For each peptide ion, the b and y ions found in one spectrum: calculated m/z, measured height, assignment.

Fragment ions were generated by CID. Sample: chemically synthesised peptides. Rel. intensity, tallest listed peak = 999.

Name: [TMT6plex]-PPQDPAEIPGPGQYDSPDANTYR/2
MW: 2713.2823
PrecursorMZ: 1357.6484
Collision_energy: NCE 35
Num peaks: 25
552.33 30 b3
553.27 10 y4
624.31 280 y5
667.36 999 b4
739.34 30 y6
819.36 10 y15++
835.45 30 b6
836.39 50 y7
923.42 579 y8
964.49 350 b7
1038.45 30 y9
1077.58 340 b8
1174.63 10 b9
1201.51 20 y10
1231.65 40 b10
1386.59 10 y12
1483.64 50 y13
1513.78 20 b13
1540.67 50 y14
1637.72 480 y15
1676.85 20 b14
1750.80 90 y16
1791.88 280 b15
1878.91 20 b16
1879.85 30 y17

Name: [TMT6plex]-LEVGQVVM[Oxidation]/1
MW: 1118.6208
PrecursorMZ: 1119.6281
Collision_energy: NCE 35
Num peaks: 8
343.25 10 b1
472.30 110 b2
571.37 120 b3
628.39 60 b4
756.45 320 b5
777.38 20 y7
855.51 719 b6
954.58 999 b7

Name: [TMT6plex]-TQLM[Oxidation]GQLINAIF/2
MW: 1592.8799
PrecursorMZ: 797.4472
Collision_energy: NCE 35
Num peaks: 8
464.25 111 y4
690.42 111 y6
719.40 222 b4
904.48 333 b6
1017.56 333 b7
1130.64 999 b8
1244.69 111 b9
1315.72 222 b10

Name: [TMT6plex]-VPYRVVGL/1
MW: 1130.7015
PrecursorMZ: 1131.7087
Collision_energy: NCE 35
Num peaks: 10
329.24 180 b1
426.29 20 b2
543.36 130 y5
589.35 100 b3
706.42 30 y6
745.46 579 b4
803.48 999 y7
844.52 210 b5
943.59 240 b6
1000.61 809 b7

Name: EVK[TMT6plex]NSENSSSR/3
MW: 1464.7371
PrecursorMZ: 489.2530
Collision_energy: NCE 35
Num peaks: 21
175.12 23 y1
229.12 91 b2
262.15 68 y2
275.63 68 y5++
340.15 45 y6++
349.18 136 y3
350.71 91 b4++
383.67 136 y7++
394.23 182 b5++
436.22 340 y4
440.69 568 y8++
458.75 272 b6++
515.77 23 b7++
550.26 999 y5
559.29 45 b8++
586.38 114 b3
619.32 726 y9++
679.30 340 y6
700.42 23 b4
766.33 136 y7
880.38 45 y8

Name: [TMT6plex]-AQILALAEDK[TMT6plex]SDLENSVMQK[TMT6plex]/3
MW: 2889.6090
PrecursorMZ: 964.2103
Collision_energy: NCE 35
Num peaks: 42
301.21 71 b1
367.73 24 y4++
376.28 333 y1
429.27 166 b2
504.33 119 y2
542.35 166 b3
589.33 48 y8++
635.37 190 y3
655.43 238 b4
690.36 24 y10++
726.47 333 b5
734.44 95 y4
756.46 119 b10++
799.98 190 b11++
821.48 190 y5
839.56 238 b6
857.49 999 b12++
868.98 619 y11++
910.59 357 b7
914.04 285 b13++
926.50 380 y12++
935.52 452 y6
978.56 166 b14++
991.02 119 y13++
1026.54 238 y14++
1035.58 190 b15++
1039.63 95 b8
1064.56 119 y7
1079.09 119 b16++
1083.08 214 y15++
1118.60 214 y16++
1128.63 166 b17++
1154.66 404 b9
1175.14 166 y17++
1177.64 357 y8
1194.15 190 b18++
1231.68 95 y18++
1258.18 119 b19++
1292.67 71 y9
1295.71 119 y19++
1379.70 95 y10
1511.92 24 b10

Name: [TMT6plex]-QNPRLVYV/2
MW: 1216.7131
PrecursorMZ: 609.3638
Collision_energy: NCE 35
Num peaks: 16
281.15 110 y2
358.23 160 b1
363.22 210 b4++
419.76 100 b5++
430.75 10 y7++
469.29 290 b6++
472.27 310 b2
493.30 30 y4
550.82 999 b7++
569.32 30 b3
725.43 20 b4
746.46 220 y6
838.51 10 b5
860.50 160 y7
937.58 90 b6
1100.64 10 b7